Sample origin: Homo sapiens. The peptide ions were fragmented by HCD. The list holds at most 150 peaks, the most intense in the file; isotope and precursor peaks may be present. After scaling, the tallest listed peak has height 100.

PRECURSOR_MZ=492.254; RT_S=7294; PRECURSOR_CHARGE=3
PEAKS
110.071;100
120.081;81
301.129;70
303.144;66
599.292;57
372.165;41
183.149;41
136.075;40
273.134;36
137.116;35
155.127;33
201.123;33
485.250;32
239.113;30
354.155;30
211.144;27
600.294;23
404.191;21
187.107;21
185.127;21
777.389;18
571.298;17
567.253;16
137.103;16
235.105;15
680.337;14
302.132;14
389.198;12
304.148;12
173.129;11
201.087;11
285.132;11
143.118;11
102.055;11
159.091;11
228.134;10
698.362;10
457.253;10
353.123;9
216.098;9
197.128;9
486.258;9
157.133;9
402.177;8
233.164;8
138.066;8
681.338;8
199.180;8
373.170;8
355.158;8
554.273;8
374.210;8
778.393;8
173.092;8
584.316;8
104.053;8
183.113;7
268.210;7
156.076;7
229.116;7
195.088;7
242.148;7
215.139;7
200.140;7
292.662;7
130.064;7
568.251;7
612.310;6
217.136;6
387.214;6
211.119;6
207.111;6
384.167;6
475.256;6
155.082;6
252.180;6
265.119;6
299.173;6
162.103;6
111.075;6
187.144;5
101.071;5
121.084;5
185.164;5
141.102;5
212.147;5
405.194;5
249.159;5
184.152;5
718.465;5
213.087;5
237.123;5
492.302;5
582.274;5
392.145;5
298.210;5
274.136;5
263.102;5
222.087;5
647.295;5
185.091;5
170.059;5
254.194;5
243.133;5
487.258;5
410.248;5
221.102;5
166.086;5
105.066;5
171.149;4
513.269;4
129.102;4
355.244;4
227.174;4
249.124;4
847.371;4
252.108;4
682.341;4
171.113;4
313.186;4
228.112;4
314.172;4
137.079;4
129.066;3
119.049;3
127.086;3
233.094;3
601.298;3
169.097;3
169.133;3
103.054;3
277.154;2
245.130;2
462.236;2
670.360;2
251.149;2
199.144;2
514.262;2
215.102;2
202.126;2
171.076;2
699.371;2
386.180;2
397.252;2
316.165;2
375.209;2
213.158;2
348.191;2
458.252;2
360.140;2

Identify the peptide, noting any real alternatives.
HYALNVPLYTHF
Conf.: 99%

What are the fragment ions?
* 110.07 = H immonium
* 120.08 = F immonium
* 301.13 = b2
* 303.14 = y2
* 599.29 = b5
* 372.17 = b3
* 183.15 = PL-CO internal
* 136.08 = Y immonium
* 273.13 = a2
* 485.25 = b4
* 239.11 = TH internal
* 354.16 = b3-H2O
* 211.14 = PL internal
* 600.29 = b5+i
* 404.19 = y3
* 185.13 = AL internal
* 777.39 = y6
* 571.30 = a5
* 567.25 = y4
* 235.11 = YA internal
* 680.34 = y5
* 302.13 = b2+i
* 389.20 = y6(2+)
* 304.15 = y2+i
* 285.13 = y2-H2O
* 228.13 = LN internal
* 698.36 = b6
* 457.25 = a4
* 197.13 = VP internal
* 486.26 = b4+i
* 157.13 = AL-CO internal
* 402.18 = YTH internal
* 681.34 = y5+i
* 373.17 = b3+i
* 355.16 = b3-H2O+i
* 778.39 = y6+i
* 200.14 = LN-CO internal
* 568.25 = y4+i
* 612.31 = PLYTH internal
* 211.12 = TH-CO internal
* 207.11 = YA-CO internal
* 384.17 = YTH-H2O internal
* 475.26 = PLYT internal
* 265.12 = YT internal
* 299.17 = ALN internal
* 111.08 = H immonium+i
* 121.08 = F immonium+i
* 212.15 = PL internal+i
* 405.19 = y3+i
* 249.16 = LY-CO internal
* 184.15 = PL-CO internal+i
* 237.12 = YT-CO internal
* 274.14 = a2+i
* 487.26 = b4+2i
* 221.10 = TH-H2O internal
* 166.09 = y1
* 682.34 = y5+2i
* 137.08 = Y immonium+i
* 601.30 = b5+2i
* 169.13 = VP-CO internal
* 277.15 = LY internal
* 462.24 = YALN internal
* 670.36 = a6
* 699.37 = b6+i
* 386.18 = y3-H2O
* 348.19 = YAL internal
* 458.25 = a4+i

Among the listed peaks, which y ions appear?
y1, y2, y3, y4, y5 and y6.

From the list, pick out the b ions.
b2, b3, b4, b5 and b6.

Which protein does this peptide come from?
DIS3-like exonuclease 2 (DIS3L2, Q8IYB7), residues 688 to 699.